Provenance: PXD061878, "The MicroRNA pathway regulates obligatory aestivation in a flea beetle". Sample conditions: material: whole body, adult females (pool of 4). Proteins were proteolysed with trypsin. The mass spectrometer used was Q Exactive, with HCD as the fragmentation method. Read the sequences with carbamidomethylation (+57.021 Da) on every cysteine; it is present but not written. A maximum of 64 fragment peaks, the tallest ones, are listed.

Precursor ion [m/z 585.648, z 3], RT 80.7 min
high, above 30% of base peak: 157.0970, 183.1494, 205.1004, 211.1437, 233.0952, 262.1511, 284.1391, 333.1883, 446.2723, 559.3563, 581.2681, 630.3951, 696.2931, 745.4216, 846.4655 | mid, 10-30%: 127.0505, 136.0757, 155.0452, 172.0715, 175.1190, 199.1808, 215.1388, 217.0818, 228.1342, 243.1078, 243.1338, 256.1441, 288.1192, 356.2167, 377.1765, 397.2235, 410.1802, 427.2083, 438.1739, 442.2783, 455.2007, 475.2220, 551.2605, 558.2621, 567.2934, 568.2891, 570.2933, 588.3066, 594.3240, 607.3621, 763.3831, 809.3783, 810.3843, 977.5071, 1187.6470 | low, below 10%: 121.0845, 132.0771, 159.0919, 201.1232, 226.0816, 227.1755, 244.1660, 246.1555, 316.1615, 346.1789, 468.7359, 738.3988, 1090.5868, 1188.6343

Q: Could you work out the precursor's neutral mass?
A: A neutral mass of 1753.922 Da follows from (m/z − 1.00728) × 3.

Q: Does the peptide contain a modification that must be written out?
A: No.

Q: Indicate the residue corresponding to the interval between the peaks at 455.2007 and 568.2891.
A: Between the peaks lies a gap of 113.0884, matching leucine or isoleucine (L/I), for which the residue mass is 113.0841.

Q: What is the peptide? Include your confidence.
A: GNPWIPLMTDALISAR, very strong, 99%

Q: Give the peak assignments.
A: 446.27 is y(4), 333.19 is y(3), 559.36 is y(5), 630.40 is y(6), 846.47 is y(8), 745.42 is y(7), 175.12 is y(1), 568.29 is b(5), 397.22 is int(PWI), 1187.65 is y(11), 977.51 is y(9), 172.07 is b(2), 551.26 is b(5)-NH3, 455.20 is b(4), 607.36 is int(PWIPL), 558.26 is int(PLMTD), 438.17 is b(4)-NH3, 155.05 is b(2)-NH3, 427.21 is a(4), 594.32 is y(11)^2, 288.12 is int(TDA), 1090.59 is y(10), 738.40 is int(PWIPLM), 246.16 is y(2), 316.16 is y(3)-NH3, 346.18 is int(LMT), 159.09 is imm. W

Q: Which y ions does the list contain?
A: y1, y2, y3, y4, y5, y6, y7, y8, y9, y10 and y11.

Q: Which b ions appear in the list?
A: b2, b4 and b5.